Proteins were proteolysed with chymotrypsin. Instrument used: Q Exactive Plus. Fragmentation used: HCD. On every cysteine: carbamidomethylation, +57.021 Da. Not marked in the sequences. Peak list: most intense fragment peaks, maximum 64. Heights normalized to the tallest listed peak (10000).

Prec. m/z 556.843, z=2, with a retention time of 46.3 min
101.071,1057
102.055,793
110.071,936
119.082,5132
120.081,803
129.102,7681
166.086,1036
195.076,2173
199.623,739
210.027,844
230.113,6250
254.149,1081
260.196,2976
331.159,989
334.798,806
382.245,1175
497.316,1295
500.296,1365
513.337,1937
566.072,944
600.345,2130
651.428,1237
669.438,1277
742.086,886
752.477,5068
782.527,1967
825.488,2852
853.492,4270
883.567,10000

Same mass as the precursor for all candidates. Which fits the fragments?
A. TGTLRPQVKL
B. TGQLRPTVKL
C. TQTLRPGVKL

Answer: C (TQTLRPGVKL). Count of matched b and y ions: 2 for A, 2 for B and 9 for C.

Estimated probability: 99%
Ion assignments: immonium Q = 101.071, b2 = 230.113, int PGV = 254.149, y2 = 260.196, b3 = 331.159, int PGVK = 382.245, y9-H2O^2+ = 497.316, y5 = 513.337, b5 = 600.345, y6 = 669.438, y7 = 782.527, a8 = 825.488, b8 = 853.492, y8 = 883.567